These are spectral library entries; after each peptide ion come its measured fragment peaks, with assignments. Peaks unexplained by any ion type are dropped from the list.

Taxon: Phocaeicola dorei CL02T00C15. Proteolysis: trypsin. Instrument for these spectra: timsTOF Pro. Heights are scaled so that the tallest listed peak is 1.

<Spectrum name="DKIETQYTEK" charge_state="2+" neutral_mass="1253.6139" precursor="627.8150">
<peaks>
<p MZ="226.12" RelativeIntensity="0.37" ann="b2-H2O"/>
<p MZ="244.13" RelativeIntensity="0.17" ann="b2"/>
<p MZ="339.21" RelativeIntensity="0.11" ann="b3-H2O"/>
<p MZ="340.19" RelativeIntensity="0.11" ann="b3-NH3"/>
<p MZ="357.21" RelativeIntensity="0.47" ann="b3"/>
<p MZ="377.20" RelativeIntensity="0.15" ann="y3"/>
<p MZ="540.27" RelativeIntensity="0.37" ann="y4"/>
<p MZ="570.30" RelativeIntensity="0.95" ann="y9²⁺"/>
<p MZ="587.31" RelativeIntensity="0.31" ann="b5"/>
<p MZ="618.81" RelativeIntensity="0.41" ann="parent-H2O²⁺"/>
<p MZ="619.31" RelativeIntensity="0.67" ann="parent-NH3²⁺"/>
<p MZ="650.31" RelativeIntensity="0.07" ann="y5-H2O"/>
<p MZ="651.30" RelativeIntensity="0.11" ann="y5-NH3"/>
<p MZ="668.32" RelativeIntensity="0.13" ann="y5"/>
<p MZ="769.37" RelativeIntensity="0.72" ann="y6"/>
<p MZ="878.42" RelativeIntensity="0.08" ann="b7"/>
<p MZ="880.40" RelativeIntensity="0.09" ann="y7-H2O"/>
<p MZ="881.37" RelativeIntensity="0.16" ann="y7-NH3"/>
<p MZ="898.41" RelativeIntensity="1.00" ann="y7"/>
<p MZ="1011.50" RelativeIntensity="0.40" ann="y8"/>
<p MZ="1012.50" RelativeIntensity="0.48" ann="y8 13C"/>
</peaks>
</Spectrum>
Confidence: secure

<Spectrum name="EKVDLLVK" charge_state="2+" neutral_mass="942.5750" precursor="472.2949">
<peaks>
<p MZ="240.13" RelativeIntensity="0.16" ann="b2-H2O"/>
<p MZ="246.18" RelativeIntensity="0.06" ann="y2"/>
<p MZ="284.16" RelativeIntensity="0.08" ann="b5-H2O²⁺"/>
<p MZ="328.19" RelativeIntensity="0.14" ann="int. VDL"/>
<p MZ="339.20" RelativeIntensity="0.11" ann="b3-H2O"/>
<p MZ="357.21" RelativeIntensity="0.12" ann="b3"/>
<p MZ="359.26" RelativeIntensity="0.07" ann="y3"/>
<p MZ="399.26" RelativeIntensity="0.08" ann="y7-NH3²⁺"/>
<p MZ="407.78" RelativeIntensity="0.10" ann="y7²⁺"/>
<p MZ="441.27" RelativeIntensity="0.08" ann="int. VDLL"/>
<p MZ="454.23" RelativeIntensity="0.11" ann="b4-H2O"/>
<p MZ="463.29" RelativeIntensity="0.80" ann="parent-H2O²⁺"/>
<p MZ="567.30" RelativeIntensity="0.43" ann="b5-H2O"/>
<p MZ="568.29" RelativeIntensity="0.17" ann="b5-NH3"/>
<p MZ="587.37" RelativeIntensity="0.46" ann="y5"/>
<p MZ="680.40" RelativeIntensity="0.16" ann="b6-H2O"/>
<p MZ="681.39" RelativeIntensity="0.12" ann="b6-NH3"/>
<p MZ="686.44" RelativeIntensity="1.00" ann="y6"/>
<p MZ="797.47" RelativeIntensity="0.11" ann="b7"/>
</peaks>
</Spectrum>
Confidence: secure

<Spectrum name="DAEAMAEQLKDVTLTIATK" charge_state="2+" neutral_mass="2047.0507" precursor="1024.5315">
<peaks>
<p MZ="248.16" RelativeIntensity="0.49" ann="y2"/>
<p MZ="316.11" RelativeIntensity="0.56" ann="b3"/>
<p MZ="319.20" RelativeIntensity="0.38" ann="y3"/>
<p MZ="369.14" RelativeIntensity="0.22" ann="b4-H2O"/>
<p MZ="387.16" RelativeIntensity="0.44" ann="b4"/>
<p MZ="432.28" RelativeIntensity="0.21" ann="y4"/>
<p MZ="490.20" RelativeIntensity="0.20" ann="a5"/>
<p MZ="518.19" RelativeIntensity="0.43" ann="b5"/>
<p MZ="533.33" RelativeIntensity="1.00" ann="y5"/>
<p MZ="589.23" RelativeIntensity="0.31" ann="b6"/>
<p MZ="601.77" RelativeIntensity="0.26" ann="b11²⁺"/>
<p MZ="646.41" RelativeIntensity="0.22" ann="y6"/>
<p MZ="701.83" RelativeIntensity="0.25" ann="b13²⁺"/>
<p MZ="765.94" RelativeIntensity="0.28" ann="y14²⁺"/>
<p MZ="799.90" RelativeIntensity="0.30" ann="b15-H2O²⁺"/>
<p MZ="831.46" RelativeIntensity="0.26" ann="y15²⁺"/>
<p MZ="846.32" RelativeIntensity="0.15" ann="b8"/>
<p MZ="846.52" RelativeIntensity="0.24" ann="y8"/>
<p MZ="856.44" RelativeIntensity="0.14" ann="b16-H2O²⁺"/>
<p MZ="856.95" RelativeIntensity="0.24" ann="b16-H2O²⁺ 13C"/>
<p MZ="961.55" RelativeIntensity="0.84" ann="y9"/>
</peaks>
</Spectrum>
Confidence: secure